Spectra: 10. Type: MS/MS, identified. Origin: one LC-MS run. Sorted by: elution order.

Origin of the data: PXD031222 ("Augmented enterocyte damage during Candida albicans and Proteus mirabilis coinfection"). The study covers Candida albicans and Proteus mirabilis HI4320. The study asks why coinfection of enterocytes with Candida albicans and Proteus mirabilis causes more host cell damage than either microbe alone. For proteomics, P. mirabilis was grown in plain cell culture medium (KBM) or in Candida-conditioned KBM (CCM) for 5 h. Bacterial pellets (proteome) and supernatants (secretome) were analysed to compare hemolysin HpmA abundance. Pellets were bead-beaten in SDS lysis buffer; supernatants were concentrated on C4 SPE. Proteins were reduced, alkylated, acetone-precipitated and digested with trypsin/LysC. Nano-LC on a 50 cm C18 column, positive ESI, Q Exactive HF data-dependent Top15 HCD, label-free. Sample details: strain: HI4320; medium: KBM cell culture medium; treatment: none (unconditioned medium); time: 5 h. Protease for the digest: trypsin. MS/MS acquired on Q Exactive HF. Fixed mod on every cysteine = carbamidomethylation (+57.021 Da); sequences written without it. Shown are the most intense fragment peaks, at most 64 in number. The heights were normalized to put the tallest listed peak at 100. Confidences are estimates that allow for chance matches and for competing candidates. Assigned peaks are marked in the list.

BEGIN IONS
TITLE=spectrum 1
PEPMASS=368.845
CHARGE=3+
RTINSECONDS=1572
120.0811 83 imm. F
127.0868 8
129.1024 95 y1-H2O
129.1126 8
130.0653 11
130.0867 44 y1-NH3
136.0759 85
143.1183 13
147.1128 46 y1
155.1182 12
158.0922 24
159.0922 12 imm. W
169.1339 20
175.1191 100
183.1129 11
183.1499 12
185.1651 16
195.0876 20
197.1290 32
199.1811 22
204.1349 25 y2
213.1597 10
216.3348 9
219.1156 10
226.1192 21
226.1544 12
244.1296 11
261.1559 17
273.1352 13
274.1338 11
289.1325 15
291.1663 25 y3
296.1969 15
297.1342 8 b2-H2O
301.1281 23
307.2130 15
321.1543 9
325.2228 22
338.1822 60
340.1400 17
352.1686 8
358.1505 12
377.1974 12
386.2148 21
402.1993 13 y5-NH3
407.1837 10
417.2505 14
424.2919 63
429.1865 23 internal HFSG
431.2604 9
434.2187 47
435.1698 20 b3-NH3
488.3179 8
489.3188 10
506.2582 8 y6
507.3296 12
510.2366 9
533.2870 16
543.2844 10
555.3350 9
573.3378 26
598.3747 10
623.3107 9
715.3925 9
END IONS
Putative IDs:
  QWHFSGASGK	90%
Theoretical neutral mass: 1103.5148 Da | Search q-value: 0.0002 | Protein's organism: Proteus mirabilis | Stretches of unproven order: Q1-F4, S5-A7

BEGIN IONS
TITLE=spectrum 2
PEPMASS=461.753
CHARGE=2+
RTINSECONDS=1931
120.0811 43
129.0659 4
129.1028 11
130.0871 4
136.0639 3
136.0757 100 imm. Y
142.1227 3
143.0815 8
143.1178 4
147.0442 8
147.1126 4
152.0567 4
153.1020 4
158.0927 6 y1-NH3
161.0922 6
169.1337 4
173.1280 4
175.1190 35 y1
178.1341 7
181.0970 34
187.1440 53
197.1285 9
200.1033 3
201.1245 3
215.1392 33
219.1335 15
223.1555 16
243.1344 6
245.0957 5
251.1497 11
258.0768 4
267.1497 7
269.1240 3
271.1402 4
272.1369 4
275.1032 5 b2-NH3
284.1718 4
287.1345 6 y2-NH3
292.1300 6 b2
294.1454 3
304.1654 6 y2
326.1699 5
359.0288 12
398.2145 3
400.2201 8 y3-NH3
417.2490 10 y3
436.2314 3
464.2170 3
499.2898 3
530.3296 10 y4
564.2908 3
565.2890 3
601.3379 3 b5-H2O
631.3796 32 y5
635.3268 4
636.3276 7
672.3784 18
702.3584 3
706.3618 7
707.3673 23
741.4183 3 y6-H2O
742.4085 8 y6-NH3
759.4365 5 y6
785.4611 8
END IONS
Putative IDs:
  YQTIIER	99%
Theoretical neutral mass: 921.4920 Da | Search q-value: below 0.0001 | Protein's organism: Proteus mirabilis | Stretches of unproven order: none

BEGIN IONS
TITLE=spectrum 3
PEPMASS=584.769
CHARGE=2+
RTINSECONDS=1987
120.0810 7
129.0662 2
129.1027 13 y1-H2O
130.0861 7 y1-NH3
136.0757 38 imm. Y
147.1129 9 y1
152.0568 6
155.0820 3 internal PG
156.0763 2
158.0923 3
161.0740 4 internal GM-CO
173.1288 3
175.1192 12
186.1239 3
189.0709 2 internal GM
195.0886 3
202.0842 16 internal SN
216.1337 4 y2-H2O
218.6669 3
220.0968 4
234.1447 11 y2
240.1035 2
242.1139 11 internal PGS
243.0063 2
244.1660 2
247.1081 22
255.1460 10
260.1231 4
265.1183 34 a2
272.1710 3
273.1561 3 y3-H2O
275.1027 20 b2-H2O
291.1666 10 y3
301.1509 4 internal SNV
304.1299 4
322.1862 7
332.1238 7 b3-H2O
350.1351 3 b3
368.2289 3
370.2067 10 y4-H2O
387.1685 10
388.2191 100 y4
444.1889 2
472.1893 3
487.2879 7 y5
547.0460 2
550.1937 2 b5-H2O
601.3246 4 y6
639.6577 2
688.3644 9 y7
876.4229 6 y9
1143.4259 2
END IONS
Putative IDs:
  EYGMSNVPGSK	99%
Theoretical neutral mass: 1167.5230 Da | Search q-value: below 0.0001 | Protein's organism: Proteus mirabilis | Stretches of unproven order: E1-Y2

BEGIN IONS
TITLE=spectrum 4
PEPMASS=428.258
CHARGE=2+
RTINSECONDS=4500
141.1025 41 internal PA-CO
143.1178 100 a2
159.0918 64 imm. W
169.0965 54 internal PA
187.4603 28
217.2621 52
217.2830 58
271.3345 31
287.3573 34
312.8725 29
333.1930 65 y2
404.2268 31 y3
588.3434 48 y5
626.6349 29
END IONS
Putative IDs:
  GIPALAWK	90%
Theoretical neutral mass: 854.5014 Da | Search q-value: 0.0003 | Protein's organism: Proteus mirabilis | Stretches of unproven order: G1-P3, A4-L5, W7-K8

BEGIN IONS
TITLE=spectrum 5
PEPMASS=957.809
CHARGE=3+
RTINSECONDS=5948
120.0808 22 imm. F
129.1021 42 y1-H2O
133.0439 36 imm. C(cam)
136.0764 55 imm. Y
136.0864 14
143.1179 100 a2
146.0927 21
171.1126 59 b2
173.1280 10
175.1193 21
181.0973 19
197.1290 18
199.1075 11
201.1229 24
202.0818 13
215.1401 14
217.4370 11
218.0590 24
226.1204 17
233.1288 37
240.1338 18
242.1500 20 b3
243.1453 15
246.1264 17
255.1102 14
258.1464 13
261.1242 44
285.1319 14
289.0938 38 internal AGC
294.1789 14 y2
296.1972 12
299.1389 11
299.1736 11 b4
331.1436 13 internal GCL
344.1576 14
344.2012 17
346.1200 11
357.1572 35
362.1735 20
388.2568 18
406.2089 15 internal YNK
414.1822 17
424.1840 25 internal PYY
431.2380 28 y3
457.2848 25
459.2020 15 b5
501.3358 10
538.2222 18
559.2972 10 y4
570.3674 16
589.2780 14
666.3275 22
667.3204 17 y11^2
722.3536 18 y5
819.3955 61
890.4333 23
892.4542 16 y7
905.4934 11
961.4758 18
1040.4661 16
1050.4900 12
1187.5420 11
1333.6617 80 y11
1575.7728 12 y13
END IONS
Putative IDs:
  GIAGCLTVTPYYNKPSQEGLYQHFK	90%
Theoretical neutral mass: 2870.4062 Da | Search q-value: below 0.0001 | Protein's organism: Proteus mirabilis | Stretches of unproven order: G1-I2, L6-Y12, N13-K14, P15-E18, G19-L20, F24-K25

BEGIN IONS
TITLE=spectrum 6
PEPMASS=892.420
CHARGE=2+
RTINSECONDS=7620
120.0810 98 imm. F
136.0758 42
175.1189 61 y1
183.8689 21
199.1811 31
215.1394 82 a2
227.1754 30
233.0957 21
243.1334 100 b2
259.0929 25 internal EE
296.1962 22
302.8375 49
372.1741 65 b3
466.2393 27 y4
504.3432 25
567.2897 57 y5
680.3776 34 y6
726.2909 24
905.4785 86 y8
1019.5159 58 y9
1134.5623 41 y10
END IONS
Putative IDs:
  LEEMFDNPQLTFSGR	99%
Theoretical neutral mass: 1782.8247 Da | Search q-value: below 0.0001 | Protein's organism: Proteus mirabilis | Stretches of unproven order: L1-E2, M4-F5, P8-Q9, F12-G14

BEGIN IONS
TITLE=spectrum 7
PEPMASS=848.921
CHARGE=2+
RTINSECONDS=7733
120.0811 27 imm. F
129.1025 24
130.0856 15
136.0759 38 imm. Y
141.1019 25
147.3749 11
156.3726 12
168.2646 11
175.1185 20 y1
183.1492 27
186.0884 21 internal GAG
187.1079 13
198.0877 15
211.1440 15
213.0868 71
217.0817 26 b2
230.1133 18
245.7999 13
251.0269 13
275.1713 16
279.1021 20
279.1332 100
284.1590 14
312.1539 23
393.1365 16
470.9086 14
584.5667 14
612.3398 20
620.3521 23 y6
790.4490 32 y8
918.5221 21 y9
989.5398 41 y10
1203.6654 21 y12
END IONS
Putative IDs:
  SENYDVAQGIGAGLFR	90%
Theoretical neutral mass: 1695.8216 Da | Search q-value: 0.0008 | Protein's organism: Proteus mirabilis | Stretches of unproven order: S1-E2, N3-Y4, D5-V6, G9-I10, G11-F15

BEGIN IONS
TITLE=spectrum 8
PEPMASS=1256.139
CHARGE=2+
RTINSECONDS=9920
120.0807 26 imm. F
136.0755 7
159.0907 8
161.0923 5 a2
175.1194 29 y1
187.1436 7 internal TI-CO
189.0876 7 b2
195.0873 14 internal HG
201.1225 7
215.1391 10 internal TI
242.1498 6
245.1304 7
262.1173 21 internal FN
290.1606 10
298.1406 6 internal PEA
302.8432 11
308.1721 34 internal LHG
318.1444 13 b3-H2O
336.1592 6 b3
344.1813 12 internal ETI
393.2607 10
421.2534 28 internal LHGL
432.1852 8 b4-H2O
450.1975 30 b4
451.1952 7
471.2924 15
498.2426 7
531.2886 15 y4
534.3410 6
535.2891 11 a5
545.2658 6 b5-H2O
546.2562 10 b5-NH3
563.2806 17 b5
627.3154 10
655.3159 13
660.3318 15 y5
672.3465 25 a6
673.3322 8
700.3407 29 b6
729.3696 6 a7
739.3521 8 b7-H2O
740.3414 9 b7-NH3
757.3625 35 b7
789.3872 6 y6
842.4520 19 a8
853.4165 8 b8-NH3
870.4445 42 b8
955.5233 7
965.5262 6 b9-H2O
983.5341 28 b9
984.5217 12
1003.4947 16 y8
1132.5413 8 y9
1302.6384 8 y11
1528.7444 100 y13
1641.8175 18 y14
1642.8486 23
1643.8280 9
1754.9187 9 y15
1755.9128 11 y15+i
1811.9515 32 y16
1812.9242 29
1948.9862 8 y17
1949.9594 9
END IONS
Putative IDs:
  STFNLHGLLPEAVETIEEQVER	99%
Theoretical neutral mass: 2510.2653 Da | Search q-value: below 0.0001 | Protein's organism: Proteus mirabilis | Stretches of unproven order: S1-T2, P10-E11, A12-V13, T15-I16, Q19-E21

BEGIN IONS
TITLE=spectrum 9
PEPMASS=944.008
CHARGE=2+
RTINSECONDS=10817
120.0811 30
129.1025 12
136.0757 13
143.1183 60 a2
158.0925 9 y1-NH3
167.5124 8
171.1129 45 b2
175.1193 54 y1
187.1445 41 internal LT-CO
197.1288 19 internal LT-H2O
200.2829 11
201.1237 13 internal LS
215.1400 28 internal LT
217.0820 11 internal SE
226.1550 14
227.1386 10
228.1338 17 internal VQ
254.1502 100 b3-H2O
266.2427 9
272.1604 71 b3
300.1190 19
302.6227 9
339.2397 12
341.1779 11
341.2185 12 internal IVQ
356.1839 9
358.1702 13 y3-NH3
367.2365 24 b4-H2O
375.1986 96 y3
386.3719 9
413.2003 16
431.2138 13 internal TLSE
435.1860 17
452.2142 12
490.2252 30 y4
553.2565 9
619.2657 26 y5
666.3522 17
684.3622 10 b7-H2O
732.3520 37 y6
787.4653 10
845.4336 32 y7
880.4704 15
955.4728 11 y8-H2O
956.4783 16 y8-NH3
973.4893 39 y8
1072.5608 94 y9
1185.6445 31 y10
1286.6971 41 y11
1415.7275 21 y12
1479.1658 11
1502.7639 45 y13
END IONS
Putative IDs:
  GLTLSETIVQLIEDAER	99%
Theoretical neutral mass: 1885.9997 Da | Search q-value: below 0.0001 | Protein's organism: Proteus mirabilis | Stretches of unproven order: G1-L2, A15-E16

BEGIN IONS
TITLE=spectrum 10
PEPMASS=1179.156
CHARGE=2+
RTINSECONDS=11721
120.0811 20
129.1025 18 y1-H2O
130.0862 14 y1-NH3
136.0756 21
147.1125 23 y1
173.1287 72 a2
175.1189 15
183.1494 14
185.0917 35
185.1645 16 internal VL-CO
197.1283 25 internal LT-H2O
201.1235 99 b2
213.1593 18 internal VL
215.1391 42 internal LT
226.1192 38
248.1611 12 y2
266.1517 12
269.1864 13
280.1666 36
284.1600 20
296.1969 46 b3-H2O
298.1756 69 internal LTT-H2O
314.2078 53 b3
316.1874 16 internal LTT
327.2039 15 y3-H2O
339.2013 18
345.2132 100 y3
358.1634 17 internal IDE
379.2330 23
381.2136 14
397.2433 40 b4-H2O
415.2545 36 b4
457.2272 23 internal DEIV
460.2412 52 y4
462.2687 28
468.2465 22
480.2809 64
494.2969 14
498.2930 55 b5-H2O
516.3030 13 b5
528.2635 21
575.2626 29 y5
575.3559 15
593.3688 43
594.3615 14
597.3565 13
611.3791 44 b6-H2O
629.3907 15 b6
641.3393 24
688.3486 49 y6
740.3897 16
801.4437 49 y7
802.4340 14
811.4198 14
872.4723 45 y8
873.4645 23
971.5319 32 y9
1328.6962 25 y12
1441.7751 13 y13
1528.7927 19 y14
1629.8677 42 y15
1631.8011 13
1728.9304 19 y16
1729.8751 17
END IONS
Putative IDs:
  TVLTTLVTSIDEIVALLDDPTK	99%
Theoretical neutral mass: 2356.2989 Da | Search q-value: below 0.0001 | Protein's organism: Proteus mirabilis | Stretches of unproven order: T1-V2, D11-I13